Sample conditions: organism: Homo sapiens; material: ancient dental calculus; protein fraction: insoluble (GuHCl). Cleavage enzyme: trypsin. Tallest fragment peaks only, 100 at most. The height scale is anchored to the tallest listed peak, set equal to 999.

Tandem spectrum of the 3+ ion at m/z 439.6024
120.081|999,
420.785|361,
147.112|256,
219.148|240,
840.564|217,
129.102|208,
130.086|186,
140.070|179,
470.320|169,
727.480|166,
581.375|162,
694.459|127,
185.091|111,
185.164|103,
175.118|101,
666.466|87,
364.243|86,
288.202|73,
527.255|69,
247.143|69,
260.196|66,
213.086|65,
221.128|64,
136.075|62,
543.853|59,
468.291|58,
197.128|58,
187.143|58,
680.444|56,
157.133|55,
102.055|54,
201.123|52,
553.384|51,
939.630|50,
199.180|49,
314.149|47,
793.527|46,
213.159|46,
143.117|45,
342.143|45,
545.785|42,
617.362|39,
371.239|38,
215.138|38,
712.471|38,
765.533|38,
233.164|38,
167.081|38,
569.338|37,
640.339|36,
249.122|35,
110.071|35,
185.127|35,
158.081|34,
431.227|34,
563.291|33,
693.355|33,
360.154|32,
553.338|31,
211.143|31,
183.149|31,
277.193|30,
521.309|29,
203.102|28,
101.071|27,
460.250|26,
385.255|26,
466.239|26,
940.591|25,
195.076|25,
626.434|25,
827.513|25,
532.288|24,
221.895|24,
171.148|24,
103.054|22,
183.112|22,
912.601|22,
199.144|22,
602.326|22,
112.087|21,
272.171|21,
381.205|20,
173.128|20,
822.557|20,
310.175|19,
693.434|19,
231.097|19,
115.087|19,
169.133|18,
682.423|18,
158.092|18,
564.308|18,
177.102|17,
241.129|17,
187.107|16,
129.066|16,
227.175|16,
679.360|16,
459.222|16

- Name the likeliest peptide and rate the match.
  ETFVLTRPLIK
Conf.: 99%

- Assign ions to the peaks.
  147.112 [y_1], 260.196 [y_2], 187.143 [y_3++], 626.434 [y_5], 727.480 [y_6], 364.243 [y_6++], 840.564 [y_7], 420.785 [y_7++], 939.630 [y_8], 470.320 [y_8++], 543.853 [y_9++], 231.097 [b_2], 129.102 [y_1-H2O], 130.086 [y_1-NH3], 822.557 [y_7-H2O], 213.086 [b_2-H2O], 360.154 [b_3-H2O], 459.222 [b_4-H2O], 102.055 [a_1], 203.102 [a_2], 183.149 [PL-CO internal], 185.164 [VL-CO internal], 197.128 [LT-H2O internal], 199.180 [LI-CO internal], 211.143 [PL internal], 213.159 [VL internal], 215.138 [LT internal], 219.148 [FV-CO internal], 221.128 [TF-CO internal], 227.175 [LI internal], 247.143 [FV internal], 249.122 [TF internal], 371.239 [LTR internal], 468.291 [LTRP internal], 112.087 [R-NH3 immonium], 120.081 [F immonium]

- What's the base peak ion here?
  At m/z 120.081 the ion is F immonium, which denotes the immonium ion of phenylalanine.

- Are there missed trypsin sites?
  No missed sites.